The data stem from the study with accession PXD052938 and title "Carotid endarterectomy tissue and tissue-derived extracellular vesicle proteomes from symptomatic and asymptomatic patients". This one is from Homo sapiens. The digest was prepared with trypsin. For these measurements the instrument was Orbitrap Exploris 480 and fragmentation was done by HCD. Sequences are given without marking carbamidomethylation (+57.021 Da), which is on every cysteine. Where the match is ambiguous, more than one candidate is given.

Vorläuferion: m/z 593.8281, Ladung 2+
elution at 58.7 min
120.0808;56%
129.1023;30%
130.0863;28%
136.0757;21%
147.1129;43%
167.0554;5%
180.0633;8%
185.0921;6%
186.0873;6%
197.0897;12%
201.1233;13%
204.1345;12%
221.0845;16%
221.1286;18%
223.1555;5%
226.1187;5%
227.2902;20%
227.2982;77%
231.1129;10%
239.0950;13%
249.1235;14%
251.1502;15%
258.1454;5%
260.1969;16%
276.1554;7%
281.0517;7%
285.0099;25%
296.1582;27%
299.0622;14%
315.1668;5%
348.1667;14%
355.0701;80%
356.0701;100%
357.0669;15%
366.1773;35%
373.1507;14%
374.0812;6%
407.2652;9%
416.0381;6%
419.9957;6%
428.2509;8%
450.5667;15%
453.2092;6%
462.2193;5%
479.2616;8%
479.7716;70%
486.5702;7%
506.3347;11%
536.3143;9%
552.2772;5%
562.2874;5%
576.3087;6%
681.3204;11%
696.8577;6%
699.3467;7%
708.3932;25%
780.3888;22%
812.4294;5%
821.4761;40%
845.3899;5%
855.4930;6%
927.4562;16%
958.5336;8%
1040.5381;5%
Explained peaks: y1 = 147.1129, y2 = 260.1969, y3 = 407.2652, y4 = 506.3347, y6 = 708.3932, y7 = 821.4761, y8 = 958.5336, y8++ = 479.7716, y9++ = 536.3143, b3 = 366.1773, b4 = 479.2616, b6 = 681.3204, b7 = 780.3888, b8 = 927.4562, b9 = 1040.5381, y1-H2O = 129.1023, y1-NH3 = 130.0863, b3-H2O = 348.1667, a2 = 201.1233, internal HLSD = 453.2092, F immonium = 120.0808
Peptide: DLHLSDVFLK (99%)
Monoisotopic mass: 1185.6394 Da | Precursor error: +1.9 ppm | Matched intensity: 42% | Bonds covered: 8 of 9 | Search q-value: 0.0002 | Protein: Complement component C6 (C6, P13671) | Location: 331-340 | Species: Homo sapiens